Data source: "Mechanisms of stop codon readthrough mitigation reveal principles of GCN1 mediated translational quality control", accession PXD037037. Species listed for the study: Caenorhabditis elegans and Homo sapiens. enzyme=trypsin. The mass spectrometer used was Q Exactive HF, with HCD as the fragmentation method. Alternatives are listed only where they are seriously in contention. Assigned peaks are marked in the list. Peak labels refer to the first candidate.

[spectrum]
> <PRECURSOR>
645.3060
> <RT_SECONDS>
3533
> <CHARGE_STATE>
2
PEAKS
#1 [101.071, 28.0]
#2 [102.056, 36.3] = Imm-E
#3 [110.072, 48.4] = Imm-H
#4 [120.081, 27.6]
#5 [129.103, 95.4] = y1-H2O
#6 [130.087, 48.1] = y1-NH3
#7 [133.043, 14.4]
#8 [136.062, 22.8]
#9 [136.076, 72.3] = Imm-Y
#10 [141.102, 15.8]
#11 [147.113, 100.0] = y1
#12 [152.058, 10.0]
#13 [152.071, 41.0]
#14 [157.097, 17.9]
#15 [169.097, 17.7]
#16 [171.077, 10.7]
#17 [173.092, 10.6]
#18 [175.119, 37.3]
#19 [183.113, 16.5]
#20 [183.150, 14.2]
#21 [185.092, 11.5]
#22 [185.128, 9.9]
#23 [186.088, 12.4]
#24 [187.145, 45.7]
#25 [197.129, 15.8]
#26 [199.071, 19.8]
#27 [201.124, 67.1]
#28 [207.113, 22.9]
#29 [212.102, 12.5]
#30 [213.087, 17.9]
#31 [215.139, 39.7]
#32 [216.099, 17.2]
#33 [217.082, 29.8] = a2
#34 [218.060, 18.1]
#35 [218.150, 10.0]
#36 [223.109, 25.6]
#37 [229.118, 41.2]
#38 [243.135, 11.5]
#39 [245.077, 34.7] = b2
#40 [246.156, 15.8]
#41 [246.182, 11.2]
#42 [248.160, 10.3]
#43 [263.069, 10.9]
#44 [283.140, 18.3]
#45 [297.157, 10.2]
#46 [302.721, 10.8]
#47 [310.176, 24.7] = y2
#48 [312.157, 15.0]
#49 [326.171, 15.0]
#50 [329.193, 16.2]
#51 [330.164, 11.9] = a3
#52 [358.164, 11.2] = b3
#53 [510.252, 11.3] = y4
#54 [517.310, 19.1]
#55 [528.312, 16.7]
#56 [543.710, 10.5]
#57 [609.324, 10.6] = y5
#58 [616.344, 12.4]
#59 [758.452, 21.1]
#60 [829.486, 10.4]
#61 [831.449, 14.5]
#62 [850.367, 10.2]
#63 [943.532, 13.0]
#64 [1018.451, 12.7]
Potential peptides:
1. DELDAHVAEYK (99%)
Mods: none | Formula: C56H84N14O21 | Precursor error: +3.0 ppm | Intensity explained: 36% | Bond coverage: 6 of 10 | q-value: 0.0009 | Protein match: 2-oxoisovalerate dehydrogenase subunit alpha, mitochondrial (bckd-1A, O45924) | Residues: 408-418 | Residues whose order the peaks leave open: D1-E2, D4-H6, A8-E9